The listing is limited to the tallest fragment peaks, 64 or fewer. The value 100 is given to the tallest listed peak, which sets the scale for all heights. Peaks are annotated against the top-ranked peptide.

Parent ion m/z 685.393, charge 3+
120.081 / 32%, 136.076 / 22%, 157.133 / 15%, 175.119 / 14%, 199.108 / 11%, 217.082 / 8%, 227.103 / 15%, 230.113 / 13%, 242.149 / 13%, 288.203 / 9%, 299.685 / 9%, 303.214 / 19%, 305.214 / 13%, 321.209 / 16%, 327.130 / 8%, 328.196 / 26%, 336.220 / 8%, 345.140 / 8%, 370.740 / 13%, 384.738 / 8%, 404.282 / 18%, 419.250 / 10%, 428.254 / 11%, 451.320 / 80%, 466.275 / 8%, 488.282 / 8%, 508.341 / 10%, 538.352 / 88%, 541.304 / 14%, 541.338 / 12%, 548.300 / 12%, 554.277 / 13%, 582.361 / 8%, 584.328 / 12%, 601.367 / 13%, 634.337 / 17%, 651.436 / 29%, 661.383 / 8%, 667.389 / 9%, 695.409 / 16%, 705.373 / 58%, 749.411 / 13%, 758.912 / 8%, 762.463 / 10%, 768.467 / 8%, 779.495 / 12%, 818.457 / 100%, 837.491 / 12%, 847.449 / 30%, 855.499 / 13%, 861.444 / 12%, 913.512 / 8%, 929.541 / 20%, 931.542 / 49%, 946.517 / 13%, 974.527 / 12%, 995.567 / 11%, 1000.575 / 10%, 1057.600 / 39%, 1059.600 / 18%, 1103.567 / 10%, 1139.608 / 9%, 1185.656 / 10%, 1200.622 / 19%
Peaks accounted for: 451.32 y1 | 538.35 y2 | 651.44 y3 | 779.50 y4 | 995.57 y6 | 634.34 b3 | 705.37 b4 | 818.46 b5 | 931.54 b6 | 1059.60 b7 | 762.46 y4-NH3 | 217.08 SE internal | 242.15 IQ internal | 327.13 QSE-H2O internal | 345.14 QSE internal | 305.21 cleaved tag
Candidate sequences: {"[TMTpro]-EAEALIQSEQLSK[TMTpro]": 0.99}
Modified residues: a TMTpro tag on the N-terminus and a TMTpro tag on K13; Elemental formula: C77[13C]14H154N18[15N]4O30; Explained intensity: 44%; Bond coverage: 9 of 12; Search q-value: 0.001; Precursor neutral mass: 2053.157 Da; Order taken from the database: E1-E3, S8-E9

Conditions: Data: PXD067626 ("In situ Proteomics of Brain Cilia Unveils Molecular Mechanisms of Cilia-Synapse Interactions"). Sampled organism(s): Mus musculus. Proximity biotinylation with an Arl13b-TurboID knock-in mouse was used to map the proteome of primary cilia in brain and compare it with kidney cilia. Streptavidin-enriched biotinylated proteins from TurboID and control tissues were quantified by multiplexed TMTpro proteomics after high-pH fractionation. Sample details: extract: streptavidin-enriched biotinylated proteins; fraction: fraction 4. Proteins were subjected to digestion with trypsin. Peptide fragmentation: HCD.